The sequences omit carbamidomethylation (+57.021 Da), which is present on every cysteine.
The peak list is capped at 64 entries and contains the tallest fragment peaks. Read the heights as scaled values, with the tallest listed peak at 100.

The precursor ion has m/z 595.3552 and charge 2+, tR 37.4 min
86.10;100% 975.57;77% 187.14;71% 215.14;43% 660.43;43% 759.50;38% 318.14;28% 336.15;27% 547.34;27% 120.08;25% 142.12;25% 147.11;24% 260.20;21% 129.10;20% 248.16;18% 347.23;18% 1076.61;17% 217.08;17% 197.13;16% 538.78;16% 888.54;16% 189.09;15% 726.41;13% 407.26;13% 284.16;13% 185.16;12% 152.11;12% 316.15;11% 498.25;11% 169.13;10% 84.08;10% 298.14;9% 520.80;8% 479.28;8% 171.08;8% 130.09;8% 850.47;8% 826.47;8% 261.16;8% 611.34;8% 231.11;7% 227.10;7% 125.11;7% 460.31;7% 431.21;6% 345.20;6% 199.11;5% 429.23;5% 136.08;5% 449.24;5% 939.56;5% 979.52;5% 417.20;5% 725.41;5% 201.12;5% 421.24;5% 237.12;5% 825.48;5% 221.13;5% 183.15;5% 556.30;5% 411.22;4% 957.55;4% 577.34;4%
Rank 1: LTSEVLSIVTK (99%)
PTMs: none; Formula: C53H96N12O18; Explained intensity: 66%; Backbone bonds with an ion: 10 of 10; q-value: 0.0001; Protein match: Band 7 domain-containing protein (NEZAVI_LOCUS2839, A0A9P0E8H8); Organism: Nezara viridula
Fragment annotation: 86.10 imm L/I; 975.57 y(9); 187.14 a(2); 215.14 b(2); 660.43 y(6); 759.50 y(7); 547.34 y(5); 147.11 y(1); 129.10 y(1)-H2O; 248.16 y(2); 347.23 y(3); 1076.61 y(10); 217.08 internal-SE; 197.13 b(2)-H2O; 888.54 y(8); 189.09 internal-TS; 284.16 b(3)-H2O; 316.15 internal-SEV; 84.08 imm K-NH3; 298.14 internal-SEV-H2O; 479.28 y(9)-H2O++; 171.08 internal-TS-H2O; 130.09 y(1)-NH3; 460.31 y(4); 431.21 b(4); 429.23 internal-SEVL; 417.20 internal-TSEV; 201.12 internal-LS; 825.48 b(8)-H2O; 957.55 y(9)-H2O

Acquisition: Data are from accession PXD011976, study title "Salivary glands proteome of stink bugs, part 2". Sample from Nezara viridula. The proteins had been digested by trypsin. MS instrument: Q Exactive Plus.